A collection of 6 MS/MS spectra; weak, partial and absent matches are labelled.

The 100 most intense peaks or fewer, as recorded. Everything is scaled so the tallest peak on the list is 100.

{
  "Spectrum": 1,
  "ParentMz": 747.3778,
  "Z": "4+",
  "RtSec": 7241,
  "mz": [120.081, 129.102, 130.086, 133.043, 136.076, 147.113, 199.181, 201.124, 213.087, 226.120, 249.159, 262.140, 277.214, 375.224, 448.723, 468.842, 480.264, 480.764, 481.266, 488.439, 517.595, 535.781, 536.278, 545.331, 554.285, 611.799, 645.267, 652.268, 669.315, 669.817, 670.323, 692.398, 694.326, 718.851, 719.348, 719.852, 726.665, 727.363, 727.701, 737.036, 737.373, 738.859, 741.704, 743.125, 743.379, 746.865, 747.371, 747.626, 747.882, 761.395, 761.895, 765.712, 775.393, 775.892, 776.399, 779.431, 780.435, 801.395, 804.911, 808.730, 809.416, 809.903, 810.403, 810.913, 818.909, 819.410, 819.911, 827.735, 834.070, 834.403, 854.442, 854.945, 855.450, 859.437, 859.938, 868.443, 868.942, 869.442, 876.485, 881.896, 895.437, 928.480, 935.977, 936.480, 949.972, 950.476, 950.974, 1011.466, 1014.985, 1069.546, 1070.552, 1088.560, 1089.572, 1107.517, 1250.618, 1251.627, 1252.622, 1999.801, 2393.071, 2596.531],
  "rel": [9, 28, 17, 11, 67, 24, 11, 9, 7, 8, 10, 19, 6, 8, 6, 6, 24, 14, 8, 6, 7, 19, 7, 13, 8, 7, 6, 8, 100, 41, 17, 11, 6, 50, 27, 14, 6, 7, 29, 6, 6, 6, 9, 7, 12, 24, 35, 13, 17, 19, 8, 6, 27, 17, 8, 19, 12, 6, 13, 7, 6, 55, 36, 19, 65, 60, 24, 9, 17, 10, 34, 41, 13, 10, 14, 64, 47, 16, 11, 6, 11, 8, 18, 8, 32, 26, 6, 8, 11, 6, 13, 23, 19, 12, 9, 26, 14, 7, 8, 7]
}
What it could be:
1) DDRYFARLGQDVLSVYET(-18.01)PSFGLLDK - 80%
2) DDRYFARLGQDVLSVYE(-18.01)TPSFGLLDK - 5%
The site of the modification is ambiguous.
Fragment assignments (first sequence):
| m/z | ion |
|---|---|
| 669.315 | b11++ |
| 136.076 | imm(Y) |
| 818.909 | b14++ |
| 868.443 | b15++ |
| 819.410 | b14++ 13C |
| 809.903 | b14-H2O++ |
| 718.851 | b12++ |
| 868.942 | b15++ 13C |
| 669.817 | b11++ 13C |
| 810.403 | b14-H2O++ 13C |
| 949.972 | b16++ |
| 129.102 | y1-H2O+ |
| 775.393 | b13++ |
| 719.348 | b12++ 13C |
| 950.476 | b16++ 13C |
| 1251.627 | y11+ |
| 147.113 | y1+ |
| 819.911 | b14++ 13C2 |
| 480.264 | y9++ |
| 1088.560 | y10+ |
| 535.781 | y10-H2O++ |
| 262.140 | y2+ |
| 779.431 | y7+ |
| 1089.572 | y10+ 13C |
| 775.892 | b13++ 13C |
| 130.086 | y1-NH3+ |
| 670.323 | b11++ 13C2 |
| 869.442 | b15++ 13C2 |
| 719.852 | b12++ 13C2 |
| 1252.622 | y11+ 13C |
| 480.764 | y9++ 13C |
| 859.938 | b15-NH3++ |
| 1070.552 | y10-H2O+ |
| 545.331 | y5+ |
| 743.379 | p-NH3++++ 13C |
| 780.435 | y7+ 13C |
| 692.398 | y6+ |
| 876.485 | y8+ |
| 859.437 | b15-H2O++ |
| 201.124 | LS internal |
| 120.081 | imm(F) |
| 481.266 | y9++ 13C2 |
| 375.224 | y3+ |
| 776.399 | b13++ 13C2 |
| 743.125 | p-NH3++++ |
| 536.278 | y10-H2O++ 13C |
| 611.799 | b10++ |
| 213.087 | ET(-18.01) internal |
| 950.974 | b16++ 13C2 |
| 765.712 | b20+++ |

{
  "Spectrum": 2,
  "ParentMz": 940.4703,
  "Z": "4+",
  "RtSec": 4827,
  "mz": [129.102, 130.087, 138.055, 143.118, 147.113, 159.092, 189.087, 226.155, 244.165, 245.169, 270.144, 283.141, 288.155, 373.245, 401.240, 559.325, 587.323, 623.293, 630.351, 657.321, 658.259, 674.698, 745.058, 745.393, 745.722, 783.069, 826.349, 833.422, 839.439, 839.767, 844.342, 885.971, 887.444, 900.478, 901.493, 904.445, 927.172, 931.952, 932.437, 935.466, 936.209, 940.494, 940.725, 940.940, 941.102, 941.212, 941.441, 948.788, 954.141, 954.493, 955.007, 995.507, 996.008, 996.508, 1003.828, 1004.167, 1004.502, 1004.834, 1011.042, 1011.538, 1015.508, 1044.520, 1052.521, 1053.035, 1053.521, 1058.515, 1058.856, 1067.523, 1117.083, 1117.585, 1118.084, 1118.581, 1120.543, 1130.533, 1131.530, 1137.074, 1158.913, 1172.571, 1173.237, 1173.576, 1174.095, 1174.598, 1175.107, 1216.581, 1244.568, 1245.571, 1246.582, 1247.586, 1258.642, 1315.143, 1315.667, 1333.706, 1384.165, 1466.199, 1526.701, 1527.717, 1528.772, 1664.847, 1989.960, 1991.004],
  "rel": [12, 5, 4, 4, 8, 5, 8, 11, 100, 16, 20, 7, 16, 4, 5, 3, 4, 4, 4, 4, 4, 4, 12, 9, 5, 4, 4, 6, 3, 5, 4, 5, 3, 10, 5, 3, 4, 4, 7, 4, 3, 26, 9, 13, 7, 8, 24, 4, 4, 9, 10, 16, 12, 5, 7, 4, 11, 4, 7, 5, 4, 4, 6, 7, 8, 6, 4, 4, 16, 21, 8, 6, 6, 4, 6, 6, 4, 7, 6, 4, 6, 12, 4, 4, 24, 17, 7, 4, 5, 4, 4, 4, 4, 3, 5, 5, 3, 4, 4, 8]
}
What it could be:
1) TSVIWYHNENPANPDIHNTVRATLN(+0.98)GNVSLADPK - 95%
Matched intensity: 61%; Stretches of unproven order: T1-S2, N8-E9, P11-A12, P14-D15, N18-L24, G26-V28, S29-D32
Fragment assignments:
| m/z | ion |
|---|---|
| 244.165 | y2+ |
| 1244.568 | b10+ |
| 1117.585 | y21++ 13C |
| 270.144 | b3-H2O+ |
| 1245.571 | b10+ 13C |
| 245.169 | y2+ 13C |
| 288.155 | b3+ |
| 1117.083 | y21++ |
| 129.102 | y1-H2O+ |
| 745.058 | y21+++ |
| 1174.598 | y22++ 13C |
| 226.155 | y2-H2O+ |
| 1004.502 | y28+++ 13C2 |
| 900.478 | y9+ |
| 745.393 | y21+++ 13C |
| 954.493 | y18++ |
| 147.113 | y1+ |
| 1118.084 | y21++ 13C2 |
| 189.087 | b2+ |
| 283.141 | NPA internal |
| 1172.571 | b32+++ |
| 1011.042 | y19++ |
| 1003.828 | y28+++ |
| 1246.582 | b10+ 13C2 |
| 1131.530 | b9+ 13C |
| 1174.095 | y22++ |
| 1118.581 | y21++ 13C3 |
| 1527.717 | b13+ 13C |
| 401.240 | b4+ |
| 1526.701 | b13+ |
| 885.971 | y17++ |
| 745.722 | y21+++ 13C2 |
| 159.092 | imm(W) |
| 1011.538 | y19++ 13C |
| 130.087 | y1-NH3+ |
| 1015.508 | y10+ |
| 1130.533 | b9+ |
| 783.069 | y22+++ |
| 1175.107 | y22++ 13C2 |
| 587.323 | b5+ |
| 630.351 | y6+ |
| 1247.586 | b10+ 13C3 |
| 373.245 | a4+ |
| 1004.834 | y28+++ 13C3 |
| 1004.167 | y28+++ 13C |
| 1216.581 | a10+ |
| 887.444 | b7+ |
| 936.209 | p-NH3++++ |
| 559.325 | a5+ |

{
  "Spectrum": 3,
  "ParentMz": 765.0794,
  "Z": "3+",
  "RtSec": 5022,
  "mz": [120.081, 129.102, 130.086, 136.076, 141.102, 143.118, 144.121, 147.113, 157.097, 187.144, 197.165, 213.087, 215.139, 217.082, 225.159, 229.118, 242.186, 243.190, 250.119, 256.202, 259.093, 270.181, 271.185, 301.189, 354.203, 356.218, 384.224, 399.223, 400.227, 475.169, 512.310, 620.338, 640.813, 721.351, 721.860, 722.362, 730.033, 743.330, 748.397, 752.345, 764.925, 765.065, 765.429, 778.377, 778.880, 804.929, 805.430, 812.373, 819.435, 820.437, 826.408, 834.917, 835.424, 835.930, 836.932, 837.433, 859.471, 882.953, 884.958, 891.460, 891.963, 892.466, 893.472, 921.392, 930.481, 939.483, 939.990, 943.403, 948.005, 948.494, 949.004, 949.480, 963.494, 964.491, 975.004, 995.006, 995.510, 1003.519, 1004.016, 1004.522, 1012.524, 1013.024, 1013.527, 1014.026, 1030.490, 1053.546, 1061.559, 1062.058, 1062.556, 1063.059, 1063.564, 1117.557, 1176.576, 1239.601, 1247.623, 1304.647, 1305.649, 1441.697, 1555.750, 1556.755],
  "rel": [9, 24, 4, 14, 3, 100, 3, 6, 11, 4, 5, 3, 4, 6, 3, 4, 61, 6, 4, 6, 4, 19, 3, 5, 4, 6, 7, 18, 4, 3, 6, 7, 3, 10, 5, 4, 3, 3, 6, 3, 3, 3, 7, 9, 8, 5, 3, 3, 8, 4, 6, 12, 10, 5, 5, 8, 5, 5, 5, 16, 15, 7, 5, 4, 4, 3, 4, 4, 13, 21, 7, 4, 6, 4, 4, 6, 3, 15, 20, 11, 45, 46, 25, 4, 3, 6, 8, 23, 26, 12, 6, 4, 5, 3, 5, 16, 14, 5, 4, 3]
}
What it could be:
1) (+57.02)-IVEILLNHGADIEAQSERTK - 85%
Matched intensity: 75%; Stretches of unproven order: I12-E13, S16-T19
Fragment assignments:
| m/z | ion |
|---|---|
| 143.118 | a1+ |
| 242.186 | a2+ |
| 1013.024 | y18++ 13C |
| 1012.524 | y18++ |
| 1062.556 | y19++ 13C |
| 1013.527 | y18++ 13C2 |
| 129.102 | y1-H2O+ |
| 1062.058 | y19++ |
| 1004.016 | y18-NH3++ |
| 270.181 | b2+ |
| 399.223 | b3+ |
| 1304.647 | y12+ |
| 891.460 | y16++ |
| 891.963 | y16++ 13C |
| 1003.519 | y18-H2O++ |
| 1305.649 | y12+ 13C |
| 948.005 | y17++ |
| 834.917 | y15++ |
| 1063.059 | y19++ 13C2 |
| 1004.522 | y18-NH3++ 13C |
| 835.424 | y15++ 13C |
| 721.351 | y13++ |
| 778.377 | y14++ |
| 778.880 | y14++ 13C |
| 819.435 | y7+ |
| 1061.559 | y9+ |
| 892.466 | y16++ 13C2 |
| 620.338 | y5+ |
| 356.218 | EIL internal |
| 243.190 | a2+ 13C |
| 748.397 | y6+ |
| 147.113 | y1+ |
| 826.408 | y15-NH3++ |
| 512.310 | b4+ |
| 1053.546 | y19-NH3++ |
| 1063.564 | y19++ 13C3 |
| 217.082 | SE internal |
| 882.953 | y16-NH3++ |
| 1176.576 | y10+ |
| 1247.623 | y11+ |
| 1441.697 | y13+ |
| 835.930 | y15++ 13C2 |
| 1555.750 | y14+ |
| 939.990 | y17-NH3++ 13C |
| 130.086 | y1-NH3+ |
| 1014.026 | y18++ 13C3 |
| 400.227 | b3+ 13C |
| 820.437 | y7+ 13C |
| 229.118 | VE internal |
| 271.185 | b2+ 13C |
| 1556.755 | y14+ 13C |
| 144.121 | a1+ 13C |
| 939.483 | y17-NH3++ |

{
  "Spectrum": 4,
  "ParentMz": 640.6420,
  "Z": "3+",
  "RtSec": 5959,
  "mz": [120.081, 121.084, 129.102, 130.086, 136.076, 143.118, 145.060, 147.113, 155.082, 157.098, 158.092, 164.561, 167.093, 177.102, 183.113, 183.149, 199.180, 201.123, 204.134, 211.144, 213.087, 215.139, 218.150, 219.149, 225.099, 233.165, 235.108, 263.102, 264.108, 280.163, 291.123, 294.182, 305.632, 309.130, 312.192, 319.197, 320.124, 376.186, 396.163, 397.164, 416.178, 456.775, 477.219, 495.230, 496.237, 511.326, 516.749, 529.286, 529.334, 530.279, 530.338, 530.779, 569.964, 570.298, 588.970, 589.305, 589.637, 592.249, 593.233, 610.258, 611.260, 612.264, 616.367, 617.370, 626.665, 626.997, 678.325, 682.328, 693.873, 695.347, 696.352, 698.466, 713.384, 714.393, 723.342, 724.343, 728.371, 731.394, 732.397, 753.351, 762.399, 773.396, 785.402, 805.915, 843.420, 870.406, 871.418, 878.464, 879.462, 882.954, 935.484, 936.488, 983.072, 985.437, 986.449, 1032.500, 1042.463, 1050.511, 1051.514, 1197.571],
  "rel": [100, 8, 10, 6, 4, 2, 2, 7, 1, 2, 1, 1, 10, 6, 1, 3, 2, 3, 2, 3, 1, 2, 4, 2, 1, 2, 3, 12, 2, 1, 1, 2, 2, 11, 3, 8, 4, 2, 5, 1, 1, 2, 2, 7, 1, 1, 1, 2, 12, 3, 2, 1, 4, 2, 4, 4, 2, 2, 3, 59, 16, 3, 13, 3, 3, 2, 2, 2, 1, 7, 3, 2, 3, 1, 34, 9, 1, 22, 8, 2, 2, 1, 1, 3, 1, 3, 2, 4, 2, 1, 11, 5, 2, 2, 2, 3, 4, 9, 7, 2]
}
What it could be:
1) (+57.02)-HNSVDIFDGFDSPLTAK - 65%
2) H(+57.02)NSVDIFDGFDSPLTAK - 10%
The site of the modification is ambiguous.
Fragment assignments (first sequence):
| m/z | ion |
|---|---|
| 120.081 | imm(F) |
| 610.258 | b5+ |
| 723.342 | b6+ |
| 731.394 | y7+ |
| 611.260 | b5+ 13C |
| 616.367 | y6+ |
| 529.334 | y5+ |
| 263.102 | FD internal |
| 309.130 | b2+ |
| 935.484 | y9+ |
| 167.093 | a1+ |
| 129.102 | y1-H2O+ |
| 1050.511 | y10+ |
| 724.343 | b6+ 13C |
| 319.197 | y3+ |
| 121.084 | imm(F) 13C |
| 732.397 | y7+ 13C |
| 147.113 | y1+ |
| 495.230 | b4+ |
| 695.347 | a6+ |
| 1051.514 | y10+ 13C |
| 130.086 | y1-NH3+ |
| 936.488 | y9+ 13C |
| 396.163 | b3+ |
| 1042.463 | b9+ |
| 878.464 | y8+ |
| 218.150 | y2+ |
| 320.124 | FDG internal |
| 617.370 | y6+ 13C |
| 235.108 | FD-CO internal |
| 593.233 | b5-NH3+ |
| 312.192 | PLT internal |
| 870.406 | b7+ |
| 612.264 | b5+ 13C2 |
| 211.144 | PL internal |
| 1032.500 | y10-H2O+ |
| 713.384 | y7-H2O+ |
| 183.149 | PL-CO internal |
| 201.123 | y2-NH3+ |
| 696.352 | a6+ 13C |
| 530.338 | y5+ 13C |
| 879.462 | y8+ 13C |
| 305.632 | b5++ |
| 985.437 | b8+ |
| 294.182 | PLT-H2O internal |
| 264.108 | FD internal 13C |
| 215.139 | LT internal |
| 592.249 | b5-H2O+ |
| 477.219 | b4-H2O+ |
| 986.449 | b8+ 13C |
| 1197.571 | y11+ |
| 376.186 | DIF internal |
| 714.393 | y7-H2O+ 13C |
| 496.237 | b4+ 13C |
| 511.326 | y5-H2O+ |
| 416.178 | NSVD internal |
| 291.123 | b2-H2O+ |
| 516.749 | y10-H2O++ |
| 397.164 | b3+ 13C |

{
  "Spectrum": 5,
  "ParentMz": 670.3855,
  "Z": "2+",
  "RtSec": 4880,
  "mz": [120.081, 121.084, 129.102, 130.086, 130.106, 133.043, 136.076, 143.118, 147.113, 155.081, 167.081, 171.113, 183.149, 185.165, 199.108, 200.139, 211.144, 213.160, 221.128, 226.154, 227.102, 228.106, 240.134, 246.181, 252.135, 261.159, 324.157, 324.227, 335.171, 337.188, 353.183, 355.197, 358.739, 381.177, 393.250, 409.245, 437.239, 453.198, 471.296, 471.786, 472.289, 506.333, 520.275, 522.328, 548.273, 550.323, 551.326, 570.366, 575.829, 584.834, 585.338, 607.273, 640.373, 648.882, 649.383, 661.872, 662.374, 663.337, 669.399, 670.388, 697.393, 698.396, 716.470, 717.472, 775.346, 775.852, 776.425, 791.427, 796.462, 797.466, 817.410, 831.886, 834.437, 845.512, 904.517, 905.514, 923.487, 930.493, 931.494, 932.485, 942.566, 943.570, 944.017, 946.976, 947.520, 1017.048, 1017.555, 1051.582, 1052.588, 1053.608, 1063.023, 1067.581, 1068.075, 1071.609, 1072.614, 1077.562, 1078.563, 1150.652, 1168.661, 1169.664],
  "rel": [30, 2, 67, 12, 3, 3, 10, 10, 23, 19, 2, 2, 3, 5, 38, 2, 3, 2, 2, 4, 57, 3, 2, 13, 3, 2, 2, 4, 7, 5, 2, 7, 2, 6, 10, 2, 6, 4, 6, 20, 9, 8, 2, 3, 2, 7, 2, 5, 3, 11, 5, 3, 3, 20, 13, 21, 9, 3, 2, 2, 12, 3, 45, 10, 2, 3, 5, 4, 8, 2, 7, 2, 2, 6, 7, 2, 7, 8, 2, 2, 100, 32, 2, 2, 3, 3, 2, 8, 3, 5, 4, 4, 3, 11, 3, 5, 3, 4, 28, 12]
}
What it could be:
1) (+43.01)-KPEPEPILFVK - 80%
2) K(+43.01)PEPEPILFVK - 10%
The site of the modification is ambiguous.
Fragment assignments (first sequence):
| m/z | ion |
|---|---|
| 942.566 | y8+ |
| 129.102 | y1-H2O+ |
| 227.102 | PE internal |
| 716.470 | y6+ |
| 199.108 | PE-CO internal |
| 943.570 | y8+ 13C |
| 120.081 | imm(F) |
| 1168.661 | y10+ |
| 147.113 | y1+ |
| 661.872 | p-NH3++ |
| 471.786 | y8++ |
| 246.181 | y2+ |
| 1169.664 | y10+ 13C |
| 697.393 | PEPILF internal |
| 130.086 | y1-NH3+ |
| 1071.609 | y9+ |
| 584.834 | y10++ |
| 717.472 | y6+ 13C |
| 393.250 | y3+ |
| 662.374 | p-NH3++ 13C |
| 472.289 | y8++ 13C |
| 506.333 | y4+ |
| 930.493 | b8-NH3+ |
| 817.410 | b7-NH3+ |
| 550.323 | PEPIL internal |
| 437.239 | PEPI internal |
| 471.296 | PILF internal |
| 381.177 | b3-NH3+ |
| 845.512 | y7+ |
| 585.338 | y10++ 13C |
| 1077.562 | b9-NH3+ |
| 570.366 | PILFV internal |
| 453.198 | PEPE internal |
| 1150.652 | y10-H2O+ |
| 324.227 | PIL internal |
| 663.337 | PEPEPI internal |
| 607.273 | b5-NH3+ |
| 947.520 | b8+ |
| 252.135 | b2-NH3+ |
| 575.829 | y10-H2O++ |
| 1072.614 | y9+ 13C |
| 698.396 | PEPILF internal 13C |
| 130.106 | y1-H2O+ 13C |
| 1078.563 | b9-NH3+ 13C |
| 183.149 | PI-CO internal |
| 228.106 | PE internal 13C |
| 211.144 | PI internal |
| 358.739 | y6++ |
| 834.437 | b7+ |
| 931.494 | b8-NH3+ 13C |
| 670.388 | p++ |
| 324.157 | PEP internal |
| 551.326 | PEPIL internal 13C |
| 121.084 | imm(F) 13C |
| 261.159 | LF internal |

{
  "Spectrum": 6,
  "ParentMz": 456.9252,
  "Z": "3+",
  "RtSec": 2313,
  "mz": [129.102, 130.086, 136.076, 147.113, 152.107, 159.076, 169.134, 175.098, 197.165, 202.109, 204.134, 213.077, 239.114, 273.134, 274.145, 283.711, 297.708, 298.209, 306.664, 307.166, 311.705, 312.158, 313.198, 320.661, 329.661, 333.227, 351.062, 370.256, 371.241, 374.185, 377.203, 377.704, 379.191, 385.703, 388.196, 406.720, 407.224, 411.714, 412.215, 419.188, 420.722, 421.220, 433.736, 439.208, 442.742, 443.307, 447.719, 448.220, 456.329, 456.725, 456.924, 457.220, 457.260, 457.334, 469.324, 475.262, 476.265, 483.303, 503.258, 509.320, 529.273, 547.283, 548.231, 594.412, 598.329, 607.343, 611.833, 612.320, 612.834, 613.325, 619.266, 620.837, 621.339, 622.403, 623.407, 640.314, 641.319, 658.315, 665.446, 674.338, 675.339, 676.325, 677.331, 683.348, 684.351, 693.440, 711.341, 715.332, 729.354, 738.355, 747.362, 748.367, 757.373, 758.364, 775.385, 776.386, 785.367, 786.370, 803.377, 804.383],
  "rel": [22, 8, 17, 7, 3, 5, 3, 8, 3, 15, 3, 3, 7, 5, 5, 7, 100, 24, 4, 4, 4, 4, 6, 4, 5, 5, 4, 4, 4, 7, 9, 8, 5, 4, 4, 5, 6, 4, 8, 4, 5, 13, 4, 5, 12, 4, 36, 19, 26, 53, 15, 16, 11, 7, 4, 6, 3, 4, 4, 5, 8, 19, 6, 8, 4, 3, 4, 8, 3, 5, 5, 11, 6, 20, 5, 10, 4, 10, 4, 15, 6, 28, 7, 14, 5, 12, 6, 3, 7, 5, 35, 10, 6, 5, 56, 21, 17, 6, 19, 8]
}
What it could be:
1) GVRLT(-18.01)IAEERDK - 85%
Matched intensity: 26%; Stretches of unproven order: G1-R3, L4-T5, E9-D11
Fragment assignments:
| m/z | ion |
|---|---|
| 747.362 | y6+ |
| 676.325 | y5+ |
| 129.102 | a2+ |
| 622.403 | b6+ |
| 547.283 | y4+ |
| 456.924 | p+++ |
| 693.440 | b7+ |
| 457.260 | p+++ 13C |
| 748.367 | y6+ 13C |
| 658.315 | y5-H2O+ |
| 594.412 | a6+ |
| 130.086 | y1-NH3+ |
| 529.273 | y4-H2O+ |
| 147.113 | y1+ |
| 729.354 | y6-H2O+ |
| 677.331 | y5+ 13C |
| 374.185 | y6++ |
| 313.198 | b3+ |
| 509.320 | b5+ |
| 623.407 | b6+ 13C |
| 329.661 | y5-H2O++ |
| 274.145 | y4++ |
| 311.705 | b6++ |
| 611.833 | b11++ |
| 665.446 | a7+ |
| 598.329 | y10-NH3++ |

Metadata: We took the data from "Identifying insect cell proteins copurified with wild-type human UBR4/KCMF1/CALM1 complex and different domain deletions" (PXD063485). The sample is from Trichoplusia ni. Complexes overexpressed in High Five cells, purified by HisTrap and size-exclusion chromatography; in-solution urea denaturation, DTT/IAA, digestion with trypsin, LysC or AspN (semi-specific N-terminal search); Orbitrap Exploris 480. Protease for the digest: trypsin. Tandem mass spectra were obtained on Orbitrap Exploris 480 by means of HCD fragmentation.